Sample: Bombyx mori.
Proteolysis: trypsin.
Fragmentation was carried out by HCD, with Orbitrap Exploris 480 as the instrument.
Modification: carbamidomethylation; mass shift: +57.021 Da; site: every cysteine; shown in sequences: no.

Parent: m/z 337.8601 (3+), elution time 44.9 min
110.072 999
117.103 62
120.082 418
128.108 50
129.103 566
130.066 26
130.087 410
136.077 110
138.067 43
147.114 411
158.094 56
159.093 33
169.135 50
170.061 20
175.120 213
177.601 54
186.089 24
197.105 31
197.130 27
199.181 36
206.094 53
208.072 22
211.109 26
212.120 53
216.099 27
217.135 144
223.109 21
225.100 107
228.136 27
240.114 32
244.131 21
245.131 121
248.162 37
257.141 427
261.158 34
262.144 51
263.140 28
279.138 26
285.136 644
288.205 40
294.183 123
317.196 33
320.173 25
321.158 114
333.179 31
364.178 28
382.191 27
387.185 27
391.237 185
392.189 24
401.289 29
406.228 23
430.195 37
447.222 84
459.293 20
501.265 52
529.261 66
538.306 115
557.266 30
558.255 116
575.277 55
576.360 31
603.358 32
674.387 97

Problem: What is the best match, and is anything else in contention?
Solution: ISHASDLLR (90%)

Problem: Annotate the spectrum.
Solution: 110.072: imm H | 175.120: y1 | 674.387: y6 | 158.094: y1-NH3 | 288.205: y2 | 401.289: y3 | 320.173: b3-H2O | 406.228: y7^2